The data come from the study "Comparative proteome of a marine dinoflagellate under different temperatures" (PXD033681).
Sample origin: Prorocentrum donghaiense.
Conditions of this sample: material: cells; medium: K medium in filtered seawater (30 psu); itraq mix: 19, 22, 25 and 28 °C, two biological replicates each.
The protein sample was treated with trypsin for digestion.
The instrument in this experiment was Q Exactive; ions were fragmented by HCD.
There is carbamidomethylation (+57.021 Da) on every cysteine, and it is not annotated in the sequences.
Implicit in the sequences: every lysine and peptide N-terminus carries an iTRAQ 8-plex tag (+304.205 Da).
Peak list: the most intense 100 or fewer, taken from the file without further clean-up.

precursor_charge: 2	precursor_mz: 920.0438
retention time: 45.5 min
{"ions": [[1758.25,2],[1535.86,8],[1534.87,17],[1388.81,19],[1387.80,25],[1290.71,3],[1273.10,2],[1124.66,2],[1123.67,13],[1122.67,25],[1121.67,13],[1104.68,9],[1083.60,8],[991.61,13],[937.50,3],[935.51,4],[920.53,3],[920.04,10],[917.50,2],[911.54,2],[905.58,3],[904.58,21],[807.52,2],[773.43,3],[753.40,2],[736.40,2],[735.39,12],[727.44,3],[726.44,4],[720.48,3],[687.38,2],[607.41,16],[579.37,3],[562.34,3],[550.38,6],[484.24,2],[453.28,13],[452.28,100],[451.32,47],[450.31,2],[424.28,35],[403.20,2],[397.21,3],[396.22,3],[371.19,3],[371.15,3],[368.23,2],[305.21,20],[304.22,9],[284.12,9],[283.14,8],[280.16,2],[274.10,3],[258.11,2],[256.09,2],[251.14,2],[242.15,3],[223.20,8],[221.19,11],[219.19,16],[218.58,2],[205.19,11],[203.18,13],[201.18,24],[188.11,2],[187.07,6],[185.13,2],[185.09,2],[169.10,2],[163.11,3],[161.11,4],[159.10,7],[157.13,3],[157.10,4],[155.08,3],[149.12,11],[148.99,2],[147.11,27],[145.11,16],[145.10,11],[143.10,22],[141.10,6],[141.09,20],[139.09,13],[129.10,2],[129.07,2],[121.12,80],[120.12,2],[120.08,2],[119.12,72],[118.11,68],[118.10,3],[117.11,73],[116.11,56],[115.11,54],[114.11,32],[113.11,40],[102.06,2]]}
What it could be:
#1 FPGEISPSLGVK: 55%
#2 FPGELSPSLGVK: 40%
Leucine and isoleucine cannot be told apart here.
Peak labels (first sequence):
mz,ion
451.32,y1
550.38,y2
607.41,y3
720.48,y4
807.52,y5
904.58,y6
991.61,y7
1104.68,y8
1387.80,y11
452.28,b1
735.39,b4
935.51,b6
917.50,b6-H2O
424.28,a1
911.54,p-NH3²⁺
920.04,p²⁺
129.10,internal GV-CO
155.08,internal PG
157.10,internal GV
185.09,internal SP
284.12,internal PGE
484.24,internal PGEIS
102.06,immonium E
305.21,cleaved tag
113.11,tag reporter
114.11,tag reporter
115.11,tag reporter
116.11,tag reporter
117.11,tag reporter
118.10,tag reporter
118.11,tag reporter
119.12,tag reporter
120.12,tag reporter
121.12,tag reporter
453.28,b1 13C
736.40,b4 13C
905.58,y6 13C
1388.81,y11 13C